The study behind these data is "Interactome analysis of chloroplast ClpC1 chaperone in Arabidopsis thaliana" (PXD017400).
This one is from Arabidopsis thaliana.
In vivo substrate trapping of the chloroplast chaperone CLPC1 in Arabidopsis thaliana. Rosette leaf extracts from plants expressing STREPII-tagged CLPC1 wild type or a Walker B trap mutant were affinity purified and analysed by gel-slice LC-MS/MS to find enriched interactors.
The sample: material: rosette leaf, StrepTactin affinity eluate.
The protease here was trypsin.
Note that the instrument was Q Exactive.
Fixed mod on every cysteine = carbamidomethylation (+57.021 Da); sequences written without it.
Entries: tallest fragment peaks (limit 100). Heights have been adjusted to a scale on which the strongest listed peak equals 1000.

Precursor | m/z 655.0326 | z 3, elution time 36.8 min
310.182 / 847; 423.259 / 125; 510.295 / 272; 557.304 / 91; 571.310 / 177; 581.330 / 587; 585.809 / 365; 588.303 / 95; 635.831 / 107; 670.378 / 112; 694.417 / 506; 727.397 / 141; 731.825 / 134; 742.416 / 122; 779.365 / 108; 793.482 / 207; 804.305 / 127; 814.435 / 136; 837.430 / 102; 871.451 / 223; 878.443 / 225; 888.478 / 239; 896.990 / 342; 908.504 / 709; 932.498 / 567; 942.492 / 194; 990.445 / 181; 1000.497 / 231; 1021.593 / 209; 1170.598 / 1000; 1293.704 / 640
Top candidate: VAEEKLGSQLDVLASIKY (confidence 99%)
Modified residues: none | Order not shown by the fragments: E3-K5, I16-Y18
Identified fragments: y3 = 423.259, y4 = 510.295, b5 = 557.304, y5 = 581.330, b11++ = 585.809, b6 = 670.378, y6 = 694.417, b7 = 727.397, y7 = 793.482, b8 = 814.435, y16-NH3++ = 888.478, y16++ = 896.990, y8 = 908.504, y17++ = 932.498, b9 = 942.492, y9 = 1021.593, b11 = 1170.598, y12 = 1293.704